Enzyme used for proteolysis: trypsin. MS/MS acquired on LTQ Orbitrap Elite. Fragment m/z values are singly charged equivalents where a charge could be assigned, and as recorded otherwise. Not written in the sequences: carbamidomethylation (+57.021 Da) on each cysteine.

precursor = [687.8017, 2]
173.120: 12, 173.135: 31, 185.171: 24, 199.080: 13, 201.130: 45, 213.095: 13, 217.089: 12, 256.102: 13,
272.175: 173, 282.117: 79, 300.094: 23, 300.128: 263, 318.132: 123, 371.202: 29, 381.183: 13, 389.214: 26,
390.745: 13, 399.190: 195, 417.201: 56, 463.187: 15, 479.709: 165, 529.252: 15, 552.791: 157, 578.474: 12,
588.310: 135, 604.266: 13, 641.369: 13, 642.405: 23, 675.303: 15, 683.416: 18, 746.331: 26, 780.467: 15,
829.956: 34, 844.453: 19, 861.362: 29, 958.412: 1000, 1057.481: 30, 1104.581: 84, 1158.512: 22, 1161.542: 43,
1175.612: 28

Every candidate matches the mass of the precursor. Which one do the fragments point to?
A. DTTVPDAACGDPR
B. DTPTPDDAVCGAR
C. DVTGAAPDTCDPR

Select A (DTTVPDAACGDPR). For the b and y ions, the match counts are 8 for A, 1 for B and 1 for C.

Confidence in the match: 99%
Matched peaks:
272.175  y2+
318.132  b3+
399.190  b4-H2O+
417.201  b4+
479.709  y9++
746.331  y7+
861.362  y8+
958.412  y9+
1057.481  y10+